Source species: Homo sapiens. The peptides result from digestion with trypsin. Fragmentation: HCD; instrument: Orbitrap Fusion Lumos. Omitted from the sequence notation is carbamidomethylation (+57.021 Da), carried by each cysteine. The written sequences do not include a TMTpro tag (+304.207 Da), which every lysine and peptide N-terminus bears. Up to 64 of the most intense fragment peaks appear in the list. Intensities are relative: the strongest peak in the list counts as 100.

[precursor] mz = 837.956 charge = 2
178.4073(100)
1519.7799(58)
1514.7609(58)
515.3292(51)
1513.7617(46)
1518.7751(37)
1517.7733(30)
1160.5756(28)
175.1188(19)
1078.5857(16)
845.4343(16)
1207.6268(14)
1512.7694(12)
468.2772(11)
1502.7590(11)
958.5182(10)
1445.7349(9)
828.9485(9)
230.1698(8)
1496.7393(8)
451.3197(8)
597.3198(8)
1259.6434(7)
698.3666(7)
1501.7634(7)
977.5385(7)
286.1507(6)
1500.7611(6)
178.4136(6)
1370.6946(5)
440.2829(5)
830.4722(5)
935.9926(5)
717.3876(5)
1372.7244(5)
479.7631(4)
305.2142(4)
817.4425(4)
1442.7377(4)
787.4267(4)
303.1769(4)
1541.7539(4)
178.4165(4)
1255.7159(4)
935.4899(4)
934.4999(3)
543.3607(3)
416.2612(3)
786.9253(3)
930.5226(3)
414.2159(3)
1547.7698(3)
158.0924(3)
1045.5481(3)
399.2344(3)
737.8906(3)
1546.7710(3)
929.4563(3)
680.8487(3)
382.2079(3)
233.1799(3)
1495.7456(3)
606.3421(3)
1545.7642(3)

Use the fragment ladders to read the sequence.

For the precursor at m/z 837.956 in charge state 2+, the neutral mass is 1673.897 Da.

y series | from C-terminus | start H2O + H+ (19.018):
y1 175.1188: +156.1010 = R
y2 303.1769: +128.0581 = Q
y3 416.2612: +113.0843 = L/I
y4 515.3292: +99.0680 = V
y6 717.3876: +202.0584 = possibly A + M, or D + S (order not shown)
y7 830.4722: +113.0846 = L/I
y8 977.5385: +147.0663 = F
y9 1078.5857: +101.0472 = T
y10 1207.6268: +129.0411 = E
Delta mass, final y ion to intact peptide (MH+): 467.28 = Y with the terminal +304.21

b series, N-terminal residue first, counted from a proton (1.007):
b1 468.2772: +467.2699 = Y with the terminal +304.21
b2 597.3198: +129.0426 = E
b3 698.3666: +101.0468 = T
b4 845.4343: +147.0677 = F
b5 958.5182: +113.0839 = L/I
b6 1045.5481: +87.0299 = S
b7 1160.5756: +115.0275 = D
b8 1259.6434: +99.0678 = V
b9 1372.7244: +113.0810 = L/I
MH+ less water exceeds the last b ion by 284.17, corresponding to possibly Q + R (order not shown)

So the match is YETFISDVLQR, and its mass works out to 1673.895 Da. Telling L from I takes more than these masses.

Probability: 99%
Annotated peaks:
158.0924: y1-NH3
175.1188: y1
286.1507: y2-NH3
303.1769: y2
305.2142: intact tag
399.2344: y3-NH3
416.2612: y3
440.2829: a1
468.2772: b1
515.3292: y4
597.3198: b2
698.3666: b3
717.3876: y6
817.4425: a4
828.9485: prec-H2O²⁺
830.4722: y7
845.4343: b4
930.5226: a5
958.5182: b5
977.5385: y8
1045.5481: b6
1078.5857: y9
1160.5756: b7
1207.6268: y10
1259.6434: b8
1372.7244: b9